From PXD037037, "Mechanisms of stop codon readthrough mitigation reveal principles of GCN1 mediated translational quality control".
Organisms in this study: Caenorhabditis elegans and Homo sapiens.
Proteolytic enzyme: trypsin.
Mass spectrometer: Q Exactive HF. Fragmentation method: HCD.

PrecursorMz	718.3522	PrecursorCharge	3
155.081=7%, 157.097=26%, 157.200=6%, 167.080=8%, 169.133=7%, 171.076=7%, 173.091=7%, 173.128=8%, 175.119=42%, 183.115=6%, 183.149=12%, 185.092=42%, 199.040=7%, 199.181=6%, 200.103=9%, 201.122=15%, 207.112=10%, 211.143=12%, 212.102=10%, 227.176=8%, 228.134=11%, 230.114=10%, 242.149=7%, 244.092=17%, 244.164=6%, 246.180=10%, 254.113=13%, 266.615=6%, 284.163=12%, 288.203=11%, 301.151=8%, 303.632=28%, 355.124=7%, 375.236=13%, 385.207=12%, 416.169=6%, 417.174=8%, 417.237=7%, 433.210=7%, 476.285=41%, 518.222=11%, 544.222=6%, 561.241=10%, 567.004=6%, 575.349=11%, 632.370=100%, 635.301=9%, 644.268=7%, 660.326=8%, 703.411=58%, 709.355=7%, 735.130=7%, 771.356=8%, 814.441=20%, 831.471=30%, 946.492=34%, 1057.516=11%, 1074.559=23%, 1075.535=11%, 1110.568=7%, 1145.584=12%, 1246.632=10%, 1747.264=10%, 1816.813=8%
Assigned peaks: 155.081 [TA-18 internal], 157.097 [GV internal], 167.080 [SP-18 internal], 173.091 [TA internal], 173.128 [TV-28 internal], 175.119 [y1], 183.115 [TV-18 internal], 185.092 [SP internal], 200.103 [AQ internal], 201.122 [TV internal], 212.102 [QT-18 internal], 228.134 [VQ internal], 230.114 [QT internal], 244.092 [QD internal], 288.203 [y2], 301.151 [QTA internal], 375.236 [y3], 416.169 [b5], 476.285 [y4], 561.241 [b6-18], 575.349 [y5], 632.370 [y6], 635.301 [PSSYTV internal], 703.411 [y7], 814.441 [y8-17], 831.471 [y8], 946.492 [y9], 1057.516 [y10-17], 1074.559 [y10], 1145.584 [y11], 1246.632 [y12]
Proposed sequence: GSPSSYTVQTAQDQAGVTSIR
Match confidence: near certain, 99%
Could also be: nothing close
Modifications: none | Precursor mass error: -2.3 ppm | Share of listed intensity explained: 68% | Backbone bonds with an ion: 13 of 20 | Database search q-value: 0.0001 | Taxon: Homo sapiens | Stretches of unproven order: G1-S5, Y6-Q9